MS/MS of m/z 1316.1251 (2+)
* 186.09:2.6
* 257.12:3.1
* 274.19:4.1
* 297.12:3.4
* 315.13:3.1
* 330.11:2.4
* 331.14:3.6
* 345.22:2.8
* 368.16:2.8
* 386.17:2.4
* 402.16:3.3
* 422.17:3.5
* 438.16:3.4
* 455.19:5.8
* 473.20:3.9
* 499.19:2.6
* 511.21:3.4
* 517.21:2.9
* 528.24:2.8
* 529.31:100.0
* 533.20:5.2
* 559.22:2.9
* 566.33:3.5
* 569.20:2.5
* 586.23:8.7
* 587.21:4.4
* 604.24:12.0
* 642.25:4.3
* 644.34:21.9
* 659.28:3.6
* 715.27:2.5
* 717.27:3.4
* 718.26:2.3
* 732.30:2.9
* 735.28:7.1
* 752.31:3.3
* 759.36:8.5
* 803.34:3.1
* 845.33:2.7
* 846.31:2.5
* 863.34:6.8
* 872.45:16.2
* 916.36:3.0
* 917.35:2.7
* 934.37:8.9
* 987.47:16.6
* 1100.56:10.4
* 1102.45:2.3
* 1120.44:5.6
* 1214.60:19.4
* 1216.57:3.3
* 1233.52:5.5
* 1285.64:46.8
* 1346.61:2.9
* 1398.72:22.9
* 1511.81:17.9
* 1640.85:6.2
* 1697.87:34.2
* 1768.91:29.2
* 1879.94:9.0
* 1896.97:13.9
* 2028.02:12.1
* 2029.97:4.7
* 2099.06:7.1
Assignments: y2 +VR at 274.19, y3 +A at 345.22, y5 +PS at 529.31, y6 +D at 644.34, y7 +D at 759.36, y8 +L at 872.45, y9 +D at 987.47, y10 +L at 1100.56, y11 +N at 1214.60, y12 +A at 1285.64, y13 +I at 1398.72, y14 +L at 1511.81, y15 +E at 1640.85, y16 +G at 1697.87, y17 +A at 1768.91, y18 +Q at 1896.97, y19 +M at 2028.02, y20 +A at 2099.06, b5 at 533.20, b6 +A at 604.24, b7 +M at 735.28, b8 +Q at 863.34, b9 +A at 934.37, b11 +GE at 1120.44, b12 +L at 1233.52, b13 +I at 1346.61, y18-NH3 at 1879.94, b3-H2O at 330.11, b6-H2O at 586.23, b6-NH3 at 587.21, b7-H2O at 717.27, b7-NH3 at 718.26, b8-H2O at 845.33, b8-NH3 at 846.31, b9-H2O at 916.36, b9-NH3 at 917.35, internal GQ at 186.09, internal GQA at 257.12, internal EGQ-H2O at 297.12, internal EGQ at 315.13, internal QAM at 331.14, internal EGQA at 386.17, internal SEGQ at 402.16
Candidate peptides: {"MSEGQAMQAGELIANLDLDDPSAVR": 0.99}
Mods: none; Explained intensity: 88%

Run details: Species of origin: Arabidopsis thaliana. Experimental condition: material: seedlings; time: 8 days growth, 6 h biotin labelling; medium: liquid medium; extract: streptavidin-purified biotinylated proteins, on-bead trypsin digest. Peptides were produced with trypsin as the protease. Spectra from Q Exactive Plus.